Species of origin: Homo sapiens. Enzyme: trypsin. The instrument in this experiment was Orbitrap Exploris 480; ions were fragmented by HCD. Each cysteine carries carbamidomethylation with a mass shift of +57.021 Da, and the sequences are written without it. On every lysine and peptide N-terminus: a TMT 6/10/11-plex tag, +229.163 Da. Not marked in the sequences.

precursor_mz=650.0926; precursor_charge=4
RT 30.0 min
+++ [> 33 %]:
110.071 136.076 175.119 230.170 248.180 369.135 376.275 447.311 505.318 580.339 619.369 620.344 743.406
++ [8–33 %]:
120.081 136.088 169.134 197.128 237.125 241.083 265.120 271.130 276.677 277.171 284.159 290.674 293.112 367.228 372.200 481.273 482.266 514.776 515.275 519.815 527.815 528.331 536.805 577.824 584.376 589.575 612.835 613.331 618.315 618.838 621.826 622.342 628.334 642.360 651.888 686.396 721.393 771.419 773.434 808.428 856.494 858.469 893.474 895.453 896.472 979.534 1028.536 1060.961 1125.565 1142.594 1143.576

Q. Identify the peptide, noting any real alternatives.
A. HNVYIN[+0.9840]GITYTPVSSTN[+0.9840]EK 95%

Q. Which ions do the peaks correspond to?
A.
110.071	imm H
136.076	imm Y
169.134	internal PV-CO
197.128	internal PV
230.170	cleaved tag
237.125	internal TY-CO
265.120	internal TY
284.159	internal PVS
290.674	b3 2+
367.228	b1
372.200	b4 2+
376.275	y1
481.273	b2
505.318	y2
514.776	b7 2+
580.339	b3
612.835	b9-H2O 2+
613.331	b9-NH3 2+
620.344	y3
621.826	b9 2+
721.393	y4
743.406	b4
808.428	y5
856.494	b5
895.453	y6
1028.536	b7

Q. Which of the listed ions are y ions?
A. y1, y2, y3, y4, y5 and y6.

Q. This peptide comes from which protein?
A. Alpha-2-macroglobulin (A2M, P01023), residues 646 to 664.

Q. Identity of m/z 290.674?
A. m/z: 290.674 | Ion: b3 2+ | Description: the first 3 residues (HNV), charge 2+

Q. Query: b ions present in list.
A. b1, b2, b3, b4, b5, b7 and b9.